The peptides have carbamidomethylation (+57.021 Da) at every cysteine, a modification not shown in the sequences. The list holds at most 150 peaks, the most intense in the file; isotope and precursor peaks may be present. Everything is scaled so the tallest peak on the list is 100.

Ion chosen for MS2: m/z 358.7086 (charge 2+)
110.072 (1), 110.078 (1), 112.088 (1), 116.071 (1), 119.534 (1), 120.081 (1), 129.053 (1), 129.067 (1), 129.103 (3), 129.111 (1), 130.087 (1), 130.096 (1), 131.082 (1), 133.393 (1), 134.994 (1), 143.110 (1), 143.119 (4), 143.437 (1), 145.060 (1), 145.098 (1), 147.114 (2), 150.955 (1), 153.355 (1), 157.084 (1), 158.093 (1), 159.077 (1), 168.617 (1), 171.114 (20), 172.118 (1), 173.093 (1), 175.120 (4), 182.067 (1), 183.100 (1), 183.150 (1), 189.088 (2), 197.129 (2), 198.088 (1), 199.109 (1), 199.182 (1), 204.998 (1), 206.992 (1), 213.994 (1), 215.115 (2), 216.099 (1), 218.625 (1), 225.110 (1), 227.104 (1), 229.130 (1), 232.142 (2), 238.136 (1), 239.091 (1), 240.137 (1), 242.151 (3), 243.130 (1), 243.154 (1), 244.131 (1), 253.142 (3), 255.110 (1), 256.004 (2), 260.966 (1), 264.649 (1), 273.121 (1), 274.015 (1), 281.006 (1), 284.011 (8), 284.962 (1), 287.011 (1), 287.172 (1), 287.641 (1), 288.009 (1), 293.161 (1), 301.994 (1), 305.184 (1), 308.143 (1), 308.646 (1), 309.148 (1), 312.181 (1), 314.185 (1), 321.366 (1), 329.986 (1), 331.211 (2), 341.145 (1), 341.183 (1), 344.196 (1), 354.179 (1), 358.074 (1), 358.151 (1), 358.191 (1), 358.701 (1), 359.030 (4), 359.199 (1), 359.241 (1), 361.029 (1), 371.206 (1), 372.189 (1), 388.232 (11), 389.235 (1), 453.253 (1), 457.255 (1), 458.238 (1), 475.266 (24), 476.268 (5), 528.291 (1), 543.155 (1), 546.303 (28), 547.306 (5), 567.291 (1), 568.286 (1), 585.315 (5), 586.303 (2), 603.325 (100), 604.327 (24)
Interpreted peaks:
175.120,y1 +R
232.142,y2 +G
331.211,y3 +V
388.232,y4 +G
475.266,y5 +S
238.136,y5++
546.303,y6 +A
603.325,y7 +G
171.114,b2 +IG
242.151,b3 +A
158.093,y1-NH3
215.115,y2-NH3
314.185,y3-NH3
371.206,y4-NH3
457.255,y5-H2O
458.238,y5-NH3
229.130,y5-H2O++
528.291,y6-H2O
264.649,y6-H2O++
585.315,y7-H2O
586.303,y7-NH3
293.161,y7-H2O++
143.119,a2
129.067,int. GA
131.082,int. AS-CO
145.060,int. SG
159.077,int. AS
198.088,int. GAS-H2O
216.099,int. GAS
244.131,int. SGV
273.121,int. GASG
112.088,imm(R-NH3)
172.118,b2 isotope
243.154,b3 isotope
389.235,y4 isotope
476.268,y5 isotope
547.306,y6 isotope
604.327,y7 isotope
Suggested sequence: IGASGVGR (very high)
Calculated monoisotopic mass: 715.3977 Da
Precursor mass error: +6.9 ppm
Intensity explained: 81%
Bond coverage: 7 of 7
Taxon: Homo sapiens
Order not fixed by the main ion series: none

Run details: Organism of origin: Homo sapiens. Fragmented using HCD.